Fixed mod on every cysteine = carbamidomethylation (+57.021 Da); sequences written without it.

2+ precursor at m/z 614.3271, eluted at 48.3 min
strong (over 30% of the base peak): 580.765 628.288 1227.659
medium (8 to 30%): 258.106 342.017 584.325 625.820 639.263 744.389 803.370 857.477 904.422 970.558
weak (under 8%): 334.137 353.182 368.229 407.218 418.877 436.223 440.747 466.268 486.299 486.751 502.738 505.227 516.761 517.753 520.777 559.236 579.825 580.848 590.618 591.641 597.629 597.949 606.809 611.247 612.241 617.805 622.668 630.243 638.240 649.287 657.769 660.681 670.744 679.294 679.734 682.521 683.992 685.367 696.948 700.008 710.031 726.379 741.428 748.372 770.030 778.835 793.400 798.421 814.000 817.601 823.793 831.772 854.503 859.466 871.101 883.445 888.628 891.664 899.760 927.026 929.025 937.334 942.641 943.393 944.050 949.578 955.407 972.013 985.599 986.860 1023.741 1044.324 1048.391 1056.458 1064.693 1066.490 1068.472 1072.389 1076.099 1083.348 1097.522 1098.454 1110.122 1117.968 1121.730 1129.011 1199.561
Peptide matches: {"EQIIEETPIR": 0.90}
Modifications: none | Elemental formula: C53H90N14O19 | Calculated monoisotopic mass: 1226.6507 Da | Precursor error: -9.0 ppm | Share of listed intensity explained: 36% | Bond coverage: 4 of 9 | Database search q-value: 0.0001 | Protein's organism: Cuniculiplasma divulgatum | Neutral mass: 1226.640 Da | Order taken from the database: E1-Q2, T7-R10
Fragment ions: 258.106 (b2), 353.182 (b3-H2O), 368.229 (y3-NH3), 466.268 (b4-H2O), 486.299 (y4), 726.379 (y6-H2O), 744.389 (y6), 857.477 (y7), 970.558 (y8), 1227.659 (prec)

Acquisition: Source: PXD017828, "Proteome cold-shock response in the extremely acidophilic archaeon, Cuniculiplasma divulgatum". Sample origin: Cuniculiplasma divulgatum. Sample conditions: strain: S5 (JCM 30642T); material: cells; medium: modified DSMZ medium 88. The digestion used trypsin.